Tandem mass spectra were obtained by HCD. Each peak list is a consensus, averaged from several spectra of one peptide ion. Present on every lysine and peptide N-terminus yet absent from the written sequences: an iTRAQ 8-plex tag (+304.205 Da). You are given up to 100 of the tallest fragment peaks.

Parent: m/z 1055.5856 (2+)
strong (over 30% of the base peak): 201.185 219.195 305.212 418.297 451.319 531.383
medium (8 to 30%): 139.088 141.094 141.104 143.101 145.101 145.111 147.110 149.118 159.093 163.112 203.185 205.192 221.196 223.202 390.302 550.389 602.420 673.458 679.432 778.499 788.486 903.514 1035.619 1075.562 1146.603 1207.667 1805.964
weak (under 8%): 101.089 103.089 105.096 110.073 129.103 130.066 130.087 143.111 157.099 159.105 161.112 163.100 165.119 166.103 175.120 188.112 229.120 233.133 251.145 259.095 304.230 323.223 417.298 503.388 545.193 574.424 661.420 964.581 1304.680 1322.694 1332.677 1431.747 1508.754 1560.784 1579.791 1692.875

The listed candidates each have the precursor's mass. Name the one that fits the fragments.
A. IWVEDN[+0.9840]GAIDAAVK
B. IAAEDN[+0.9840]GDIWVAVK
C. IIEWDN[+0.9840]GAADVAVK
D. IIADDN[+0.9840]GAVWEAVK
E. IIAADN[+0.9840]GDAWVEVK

IIAADN[+0.9840]GDAWVEVK, choice E. Matched ions (b and y): 5 for A, 5 for B, 7 for C, 11 for D and 22 for E.

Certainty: 99%
Assigned peaks: 159.093 imm W, 229.120 int VE, 305.212 tag ion, 390.302 a1, 418.297 b1, 451.319 y1, 503.388 a2, 531.383 b2, 550.389 y2, 574.424 a3, 602.420 b3, 661.420 y3-H2O, 673.458 b4, 679.432 y3, 778.499 y4, 788.486 b5, 903.514 b6, 964.581 y5, 1035.619 y6, 1075.562 b8, 1146.603 b9, 1207.667 y8, 1304.680 y9-H2O, 1322.694 y9, 1332.677 b10, 1431.747 b11, 1508.754 y11, 1560.784 b12, 1579.791 y12, 1692.875 y13